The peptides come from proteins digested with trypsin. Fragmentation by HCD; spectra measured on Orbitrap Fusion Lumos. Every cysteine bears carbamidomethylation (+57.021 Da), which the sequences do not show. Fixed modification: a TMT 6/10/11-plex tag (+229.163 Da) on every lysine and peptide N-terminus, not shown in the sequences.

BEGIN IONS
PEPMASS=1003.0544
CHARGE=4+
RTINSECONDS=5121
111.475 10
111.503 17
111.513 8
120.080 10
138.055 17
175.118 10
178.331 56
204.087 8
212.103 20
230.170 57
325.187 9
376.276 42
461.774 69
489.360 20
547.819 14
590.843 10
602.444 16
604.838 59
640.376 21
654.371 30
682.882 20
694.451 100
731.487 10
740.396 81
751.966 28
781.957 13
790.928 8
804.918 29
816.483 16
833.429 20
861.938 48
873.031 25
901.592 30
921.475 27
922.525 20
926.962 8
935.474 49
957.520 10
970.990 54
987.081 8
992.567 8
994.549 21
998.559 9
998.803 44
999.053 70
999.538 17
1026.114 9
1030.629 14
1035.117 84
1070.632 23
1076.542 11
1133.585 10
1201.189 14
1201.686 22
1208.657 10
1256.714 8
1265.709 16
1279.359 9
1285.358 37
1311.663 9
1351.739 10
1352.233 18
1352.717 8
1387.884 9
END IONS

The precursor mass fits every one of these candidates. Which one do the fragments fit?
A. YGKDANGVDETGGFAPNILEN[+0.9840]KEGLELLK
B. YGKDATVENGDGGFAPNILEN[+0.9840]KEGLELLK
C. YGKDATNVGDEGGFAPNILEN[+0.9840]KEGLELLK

YGKDATNVGDEGGFAPNILEN[+0.9840]KEGLELLK, choice C.

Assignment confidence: 99%
Ions assigned: 376.276 y1, 489.360 y2, 602.444 y3, 731.487 y4, 901.592 y6, 1030.629 y7, 1387.884 y8, 694.451 y8^2+, 751.966 y9^2+, 816.483 y10^2+, 873.031 y11^2+, 1035.117 y14^2+, 1070.632 y15^2+, 1201.189 y18^2+, 1265.709 y19^2+, 1351.739 y21^2+, 461.774 b4^2+, 547.819 b6^2+, 1208.657 b7, 604.838 b7^2+, 654.371 b8^2+, 682.882 b9^2+, 740.396 b10^2+, 804.918 b11^2+, 833.429 b12^2+, 861.938 b13^2+, 935.474 b14^2+, 970.990 b15^2+, 1076.542 b17^2+, 1311.663 b21^2+, 1026.114 y14-H2O^2+, 1256.714 y19-H2O^2+, 926.962 b14-NH3^2+, 998.559 parent-H2O^4+, 998.803 parent-NH3^4+, 212.103 int(PN), 325.187 int(PNI), 120.080 immonium F, 230.170 cleaved tag, 999.053 parent-NH3^4+ 13C, 1201.686 y18^2+ 13C, 1352.233 y21^2+ 13C